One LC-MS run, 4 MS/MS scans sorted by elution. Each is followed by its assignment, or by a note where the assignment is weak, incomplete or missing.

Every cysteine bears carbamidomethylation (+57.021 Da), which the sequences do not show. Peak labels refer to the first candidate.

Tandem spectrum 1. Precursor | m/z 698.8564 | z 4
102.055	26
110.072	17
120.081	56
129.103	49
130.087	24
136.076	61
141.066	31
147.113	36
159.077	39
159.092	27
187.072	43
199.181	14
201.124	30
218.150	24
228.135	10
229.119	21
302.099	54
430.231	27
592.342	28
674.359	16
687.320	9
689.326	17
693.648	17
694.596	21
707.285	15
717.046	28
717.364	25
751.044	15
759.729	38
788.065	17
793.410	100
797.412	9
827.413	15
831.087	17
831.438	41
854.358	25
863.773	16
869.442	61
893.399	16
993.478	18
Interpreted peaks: 793.410 -> y21^3, 136.076 -> immonium Y, 869.442 -> y23^3, 302.099 -> b3, 129.103 -> y1-H2O, 187.072 -> b2, 159.077 -> a2, 759.729 -> y20^3, 147.113 -> y1, 201.124 -> y2-NH3, 592.342 -> y16^3, 102.055 -> immonium E, 130.087 -> y1-NH3, 218.150 -> y2, 229.119 -> int(DL), 694.596 -> precursor-NH3^4, 228.135 -> int(GGI)
Leading candidate: GEDLTEEEDGGIIRRIQTRGEGYAK
Certainty: 90%
Alternatives: none
Chemical formula: C116H190N36O44
Share of listed intensity explained: 58%
Neutral mass: 2791.396 Da

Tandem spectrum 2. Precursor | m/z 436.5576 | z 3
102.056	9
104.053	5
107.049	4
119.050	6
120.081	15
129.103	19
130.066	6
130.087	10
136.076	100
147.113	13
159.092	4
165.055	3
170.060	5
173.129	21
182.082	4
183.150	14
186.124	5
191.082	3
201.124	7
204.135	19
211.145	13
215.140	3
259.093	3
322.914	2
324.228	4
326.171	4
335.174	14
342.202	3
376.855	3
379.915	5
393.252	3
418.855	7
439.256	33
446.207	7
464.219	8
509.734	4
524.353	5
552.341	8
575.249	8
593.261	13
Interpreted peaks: 136.076 -> immonium Y, 439.256 -> b4, 204.135 -> y2, 129.103 -> y1-H2O, 183.150 -> a2, 335.174 -> y3, 593.261 -> y5, 211.145 -> b2, 147.113 -> y1, 130.087 -> y1-NH3, 102.056 -> immonium E, 575.249 -> y5-H2O, 552.341 -> b5, 464.219 -> y4, 446.207 -> y4-H2O, 186.124 -> y2-H2O, 104.053 -> immonium M, 324.228 -> b3, 342.202 -> int(IID), 259.093 -> int(EE)
Leading candidate: PIIDLYEEMGK
Certainty: 99%
Alternatives: none
Chemical formula: C59H94N12O19S
Share of listed intensity explained: 73%
Neutral mass: 1306.651 Da

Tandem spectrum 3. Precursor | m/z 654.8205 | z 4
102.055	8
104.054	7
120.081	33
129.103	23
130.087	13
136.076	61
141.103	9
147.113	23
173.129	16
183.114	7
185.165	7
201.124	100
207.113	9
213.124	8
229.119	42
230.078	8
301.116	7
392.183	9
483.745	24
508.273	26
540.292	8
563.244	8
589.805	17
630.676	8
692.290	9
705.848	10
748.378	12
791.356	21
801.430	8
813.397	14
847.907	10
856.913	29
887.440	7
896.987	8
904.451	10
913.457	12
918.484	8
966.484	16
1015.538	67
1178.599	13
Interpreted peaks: 201.124 -> a2, 1015.538 -> y9, 136.076 -> immonium Y, 229.119 -> b2, 856.913 -> y16^2, 508.273 -> y9^2, 129.103 -> y1-H2O, 147.113 -> y1, 791.356 -> b7, 589.805 -> y10^2, 813.397 -> y15^2, 1178.599 -> y10, 130.087 -> y1-NH3, 913.457 -> y17^2, 748.378 -> y6, 705.848 -> y12^2, 904.451 -> b8, 847.907 -> y16-H2O^2, 692.290 -> b6, 392.183 -> b3, 230.078 -> int(N[Deamidated]N), 918.484 -> y8, 301.116 -> int(AN[Deamidated]N), 104.054 -> immonium M
Leading candidate: DLYAN[Deamidated]NVLSGGTTMYPGIADRMQK
Certainty: 50%
Alternatives: DLYANN[Deamidated]VLSGGTTMYPGIADRMQK, 50%
The site of the modification is ambiguous.
Neutral mass: 2615.253 Da

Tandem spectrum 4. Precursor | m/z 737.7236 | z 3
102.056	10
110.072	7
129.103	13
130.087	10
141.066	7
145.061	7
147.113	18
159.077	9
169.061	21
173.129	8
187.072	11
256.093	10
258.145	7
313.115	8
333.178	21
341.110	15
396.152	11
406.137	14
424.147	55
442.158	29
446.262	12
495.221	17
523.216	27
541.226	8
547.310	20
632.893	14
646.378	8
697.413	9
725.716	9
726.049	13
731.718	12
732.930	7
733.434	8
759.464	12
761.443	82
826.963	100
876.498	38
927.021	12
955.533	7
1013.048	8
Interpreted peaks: 826.963 -> y15^2, 761.443 -> y14^2, 876.498 -> y16^2, 442.158 -> b5-H2O, 169.061 -> b2-H2O, 333.178 -> y3, 547.310 -> y5, 147.113 -> y1, 341.110 -> b4-H2O, 632.893 -> y11^2, 129.103 -> y1-H2O, 731.718 -> precursor-H2O^3, 927.021 -> y17^2, 759.464 -> y7, 446.262 -> y4, 187.072 -> b2, 102.056 -> a1, 130.087 -> y1-NH3, 697.413 -> y12^2, 159.077 -> a2, 541.226 -> b6-H2O, 646.378 -> y6, 1013.048 -> y19^2, 733.434 -> y13^2 13C, 955.533 -> y18^2, 732.930 -> y13^2, 110.072 -> immonium H, 258.145 -> y2-H2O
Leading candidate: EGN[Deamidated]GTVMGAEIRHVLVTLGEK
Certainty: 99%
Alternatives: none
Chemical formula: C94H159N27O32S
Share of listed intensity explained: 74%
Neutral mass: 2210.149 Da

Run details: Species: Homo sapiens. Experimental condition: material: colorectal tissue, microdissected cells (FFPE); clinical group: normal mucosa. Proteolytic enzyme: trypsin. Fragmentation technique: HCD.